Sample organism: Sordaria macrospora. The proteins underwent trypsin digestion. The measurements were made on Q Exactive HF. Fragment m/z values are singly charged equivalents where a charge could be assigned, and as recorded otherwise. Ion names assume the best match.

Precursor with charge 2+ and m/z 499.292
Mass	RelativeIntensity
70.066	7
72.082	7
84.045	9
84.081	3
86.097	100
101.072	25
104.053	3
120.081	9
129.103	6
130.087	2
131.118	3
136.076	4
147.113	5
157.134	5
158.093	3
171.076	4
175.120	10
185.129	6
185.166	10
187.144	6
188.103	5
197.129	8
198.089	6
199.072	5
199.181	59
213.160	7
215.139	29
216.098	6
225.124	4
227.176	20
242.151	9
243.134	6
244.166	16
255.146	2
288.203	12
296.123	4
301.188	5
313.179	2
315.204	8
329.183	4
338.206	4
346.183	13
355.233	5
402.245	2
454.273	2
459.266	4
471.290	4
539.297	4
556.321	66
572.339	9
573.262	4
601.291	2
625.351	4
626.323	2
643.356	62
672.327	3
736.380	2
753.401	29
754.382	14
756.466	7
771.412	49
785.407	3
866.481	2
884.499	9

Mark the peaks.
Imm-P (70.066) | Imm-Q-NH3 (84.045) | Imm-L/I (86.097) | Imm-Q (101.072) | y1-NH3+ (158.093) | y1+ (175.120) | int. QS-CO (188.103) | int. QS-H2O (198.089) | a2+ (199.181) | int. QS (216.098) | b2+ (227.176) | int. LQ (242.151) | y6-H2O++ (313.179) | int. LQS (329.183) | b3-NH3+ (338.206) | y3+ (346.183) | b3+ (355.233) | y4+ (459.266) | y5-NH3+ (539.297) | y5+ (556.321) | y6-H2O+ (625.351) | y6-NH3+ (626.323) | y6+ (643.356) | y7-H2O+ (753.401) | y7-NH3+ (754.382) | y7+ (771.412) | y8-H2O+ (866.481) | y8+ (884.499)

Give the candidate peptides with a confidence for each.
ILQSPLGNR
Confidence in the match: 99%

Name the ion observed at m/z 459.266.
m/z 459.266 is identified as y4+, representing the last 4 residues (LGNR), charge 1+.

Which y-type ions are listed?
y1, y3, y4, y5, y6, y7 and y8.

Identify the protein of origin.
Methyltransferase domain-containing protein (SMACR_09004, A0A8S8ZZT5), residues 102 to 110.